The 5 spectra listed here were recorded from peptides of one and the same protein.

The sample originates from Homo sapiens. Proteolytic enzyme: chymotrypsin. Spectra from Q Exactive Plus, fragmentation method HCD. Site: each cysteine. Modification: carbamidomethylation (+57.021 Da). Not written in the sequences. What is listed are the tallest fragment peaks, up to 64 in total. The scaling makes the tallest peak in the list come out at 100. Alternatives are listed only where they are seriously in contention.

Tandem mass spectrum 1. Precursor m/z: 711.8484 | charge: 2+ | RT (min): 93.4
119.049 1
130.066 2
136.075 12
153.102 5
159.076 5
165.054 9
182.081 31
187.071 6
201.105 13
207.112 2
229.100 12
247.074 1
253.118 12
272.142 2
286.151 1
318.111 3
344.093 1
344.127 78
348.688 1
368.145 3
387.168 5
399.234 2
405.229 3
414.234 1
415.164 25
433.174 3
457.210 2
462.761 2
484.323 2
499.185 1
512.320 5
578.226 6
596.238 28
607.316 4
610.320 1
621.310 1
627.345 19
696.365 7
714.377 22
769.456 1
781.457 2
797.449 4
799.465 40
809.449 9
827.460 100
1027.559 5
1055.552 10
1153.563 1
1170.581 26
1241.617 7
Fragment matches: {"827.46": "b7", "344.13": "int(PMD)", "799.47": "a7", "182.08": "y1", "596.24": "y5", "1170.58": "b10", "415.16": "int(PMDA)", "714.38": "b6", "627.35": "b5", "201.11": "int(PM-CO)", "253.12": "y2", "136.08": "immonium Y", "229.10": "int(PM)", "1055.55": "b9", "809.45": "b7-H2O", "696.37": "b6-H2O", "1241.62": "b11", "187.07": "int(DA)", "578.23": "y5-H2O", "1027.56": "a9", "159.08": "int(DA-CO)", "512.32": "b4", "318.11": "int(MDA)", "368.15": "y3", "405.23": "b7-H2O++", "462.76": "b8++", "399.23": "b3", "484.32": "a4", "457.21": "int(LPMD)", "499.19": "y4", "414.23": "b7++", "610.32": "b5-NH3", "621.31": "b11++", "286.15": "b2", "1153.56": "b10-NH3", "348.69": "b6-H2O++", "247.07": "int(MD)"}
Possible identities:
#1 RELLDSLPMDAY: 99%

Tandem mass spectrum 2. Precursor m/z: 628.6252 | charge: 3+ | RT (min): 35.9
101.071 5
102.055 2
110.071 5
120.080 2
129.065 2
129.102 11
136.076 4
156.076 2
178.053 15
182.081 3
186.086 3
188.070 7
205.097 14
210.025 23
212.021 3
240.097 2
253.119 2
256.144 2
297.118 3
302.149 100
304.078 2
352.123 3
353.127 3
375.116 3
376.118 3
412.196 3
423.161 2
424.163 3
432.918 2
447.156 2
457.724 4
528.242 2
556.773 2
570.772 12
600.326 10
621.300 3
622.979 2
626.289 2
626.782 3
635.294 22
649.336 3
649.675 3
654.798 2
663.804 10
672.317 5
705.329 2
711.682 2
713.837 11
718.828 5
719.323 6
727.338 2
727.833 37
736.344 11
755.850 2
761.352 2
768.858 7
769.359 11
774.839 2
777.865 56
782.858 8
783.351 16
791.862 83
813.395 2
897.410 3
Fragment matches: {"302.15": "y2", "791.86": "b13++", "727.83": "b12++", "635.29": "b10++", "783.35": "b13-NH3++", "205.10": "y1", "570.77": "b9++", "663.80": "b11++", "782.86": "b13-H2O++", "719.32": "b12-NH3++", "101.07": "a1", "718.83": "b12-H2O++", "457.72": "b7++", "186.09": "int(GQ)", "412.20": "y3-H2O", "626.78": "b10-NH3++", "897.41": "b7-NH3", "626.29": "b10-H2O++", "813.40": "b6", "654.80": "b11-H2O++", "102.06": "immonium E"}
Possible identities:
#1 QRRNEETPEEGQQPW: 99%

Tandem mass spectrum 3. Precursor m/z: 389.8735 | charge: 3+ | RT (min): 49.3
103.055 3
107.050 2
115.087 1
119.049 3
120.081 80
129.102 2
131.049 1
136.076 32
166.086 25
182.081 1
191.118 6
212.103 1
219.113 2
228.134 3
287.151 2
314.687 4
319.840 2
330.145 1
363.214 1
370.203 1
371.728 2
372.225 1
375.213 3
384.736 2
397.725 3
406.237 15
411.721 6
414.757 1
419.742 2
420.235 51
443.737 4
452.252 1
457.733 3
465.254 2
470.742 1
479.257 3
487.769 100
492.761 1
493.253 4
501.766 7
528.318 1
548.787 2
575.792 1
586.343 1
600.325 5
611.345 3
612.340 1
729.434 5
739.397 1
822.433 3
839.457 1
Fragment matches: {"120.08": "immonium F", "420.24": "b7++", "136.08": "immonium Y", "166.09": "y1", "501.77": "b8++", "411.72": "b7-NH3++", "191.12": "a2", "493.25": "b8-NH3++", "314.69": "b5++", "375.21": "b3", "611.35": "b5-NH3", "822.43": "b7-NH3", "219.11": "b2", "465.25": "int(PRPN)", "548.79": "y8++", "212.10": "int(PN)", "839.46": "b7", "363.21": "b6++", "492.76": "b8-H2O++"}
Possible identities:
#1 AFRPRPNYF: 99%

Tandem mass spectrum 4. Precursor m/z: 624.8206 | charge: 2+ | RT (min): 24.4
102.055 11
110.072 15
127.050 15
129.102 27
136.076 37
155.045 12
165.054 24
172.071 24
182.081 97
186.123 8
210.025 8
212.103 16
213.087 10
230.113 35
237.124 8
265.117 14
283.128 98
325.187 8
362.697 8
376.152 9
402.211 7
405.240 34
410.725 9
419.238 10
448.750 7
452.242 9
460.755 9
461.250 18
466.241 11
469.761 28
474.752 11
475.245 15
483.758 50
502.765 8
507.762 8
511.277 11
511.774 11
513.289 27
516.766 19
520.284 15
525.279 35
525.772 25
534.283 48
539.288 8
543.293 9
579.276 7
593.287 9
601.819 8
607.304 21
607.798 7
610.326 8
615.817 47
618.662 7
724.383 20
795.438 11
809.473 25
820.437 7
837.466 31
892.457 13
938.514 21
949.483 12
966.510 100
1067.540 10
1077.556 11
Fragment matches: {"966.51": "b9", "283.13": "y2", "182.08": "y1", "483.76": "b9++", "534.28": "b10++", "615.82": "parent-H2O++", "136.08": "immonium Y", "525.28": "b10-H2O++", "837.47": "b8", "513.29": "b5", "525.77": "b10-NH3++", "809.47": "a8", "172.07": "b2", "938.51": "a9", "724.38": "b7", "212.10": "int(PN)", "475.25": "b9-NH3++", "265.12": "y2-H2O", "892.46": "y7", "949.48": "b9-NH3", "155.05": "b2-NH3", "474.75": "b9-H2O++", "102.06": "immonium E", "419.24": "b8++", "410.73": "b8-NH3++", "539.29": "y9++", "186.12": "int(GK)", "362.70": "b7++", "325.19": "int(PNL)", "820.44": "b8-NH3"}
Possible identities:
#1 GNGKRPNLETY: 99%

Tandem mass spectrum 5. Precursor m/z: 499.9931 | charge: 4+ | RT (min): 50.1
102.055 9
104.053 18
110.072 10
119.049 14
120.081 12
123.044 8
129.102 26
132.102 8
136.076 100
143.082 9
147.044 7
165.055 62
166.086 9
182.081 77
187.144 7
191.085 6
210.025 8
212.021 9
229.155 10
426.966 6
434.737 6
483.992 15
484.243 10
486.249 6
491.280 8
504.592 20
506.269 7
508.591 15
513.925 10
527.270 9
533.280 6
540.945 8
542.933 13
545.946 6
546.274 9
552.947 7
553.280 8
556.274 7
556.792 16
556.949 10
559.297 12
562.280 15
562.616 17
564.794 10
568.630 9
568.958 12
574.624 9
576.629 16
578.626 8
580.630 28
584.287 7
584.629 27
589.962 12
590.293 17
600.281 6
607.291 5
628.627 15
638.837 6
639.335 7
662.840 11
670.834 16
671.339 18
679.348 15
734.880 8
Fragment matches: {"136.08": "immonium Y", "182.08": "y1", "671.34": "b11++ isotope", "104.05": "immonium M", "562.62": "b14+++ isotope", "590.29": "y14+++", "670.83": "b11++", "562.28": "b14+++", "628.63": "y15+++", "483.99": "parent-CH4SO++++", "484.24": "parent-CH4SO++++ isotope", "564.79": "b9++", "102.06": "immonium E", "491.28": "b8++", "734.88": "b12++", "556.27": "b9-NH3++", "533.28": "b13+++", "434.74": "b7++"}
Possible identities:
#1 LDERTPRLM(ox)PDKESMY: 95%

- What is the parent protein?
  Ganglioside-induced differentiation-associated protein 1 (GDAP1, Q8TB36).

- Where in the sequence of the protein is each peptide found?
  LDERTPRLMPDKESMY (102-117), RELLDSLPMDAY (125-136), QRRNEETPEEGQQPW (224-238), GNGKRPNLETY (269-279), AFRPRPNYF (350-358).

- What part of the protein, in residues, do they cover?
  18% of the protein: 63 of 358 residues.